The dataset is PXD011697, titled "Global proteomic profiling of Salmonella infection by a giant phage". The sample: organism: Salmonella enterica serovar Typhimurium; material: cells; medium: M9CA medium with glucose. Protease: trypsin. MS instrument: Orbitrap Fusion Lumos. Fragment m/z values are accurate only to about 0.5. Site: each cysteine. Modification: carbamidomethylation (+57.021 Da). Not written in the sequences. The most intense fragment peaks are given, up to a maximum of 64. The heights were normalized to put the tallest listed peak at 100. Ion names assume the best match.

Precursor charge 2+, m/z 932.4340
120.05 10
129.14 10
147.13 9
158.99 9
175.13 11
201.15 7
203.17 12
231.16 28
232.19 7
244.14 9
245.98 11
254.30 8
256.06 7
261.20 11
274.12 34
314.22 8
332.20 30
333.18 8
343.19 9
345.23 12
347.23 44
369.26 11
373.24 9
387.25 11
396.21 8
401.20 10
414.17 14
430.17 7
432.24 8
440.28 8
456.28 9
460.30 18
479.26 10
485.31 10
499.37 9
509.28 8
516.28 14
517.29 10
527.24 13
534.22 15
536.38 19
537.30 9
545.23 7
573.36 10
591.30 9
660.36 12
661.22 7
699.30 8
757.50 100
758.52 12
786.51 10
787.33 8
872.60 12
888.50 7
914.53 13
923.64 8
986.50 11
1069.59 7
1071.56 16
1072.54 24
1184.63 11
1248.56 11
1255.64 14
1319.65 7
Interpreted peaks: b2 (158.99); y1 (175.13); b3-H2O (256.06); b3 (274.12); b4 (345.23); y3 (347.23); b5-H2O (414.17); b5 (432.24); y4 (460.30); b6-H2O (527.24); b6 (545.23); y5 (573.36); y6 or y12^2 (660.36); y7 (757.50); y7 iso1 (758.52); y8 (872.60); precursor-H2O^2 (923.64); y9 (986.50); y11 (1248.56); y12 (1319.65)
Sequence: SADASLADM(+15.99)NDPSLITAR, 0.90
Mods: oxidation on M9
Precursor mass error: -7.8 ppm
Stretches of unproven order: S1-A2, D8-M9, P12-S13, T16-A17